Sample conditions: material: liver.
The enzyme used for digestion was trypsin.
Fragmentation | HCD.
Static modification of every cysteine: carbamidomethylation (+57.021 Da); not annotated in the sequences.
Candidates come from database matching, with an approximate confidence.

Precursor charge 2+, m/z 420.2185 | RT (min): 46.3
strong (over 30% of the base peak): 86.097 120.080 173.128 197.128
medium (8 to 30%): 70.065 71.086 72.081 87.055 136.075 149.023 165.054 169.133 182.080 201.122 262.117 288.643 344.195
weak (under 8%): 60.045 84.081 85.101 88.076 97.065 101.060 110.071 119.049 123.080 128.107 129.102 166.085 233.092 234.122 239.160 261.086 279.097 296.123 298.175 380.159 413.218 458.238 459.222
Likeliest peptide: no peptide assigned
Measured neutral mass: 838.422 Da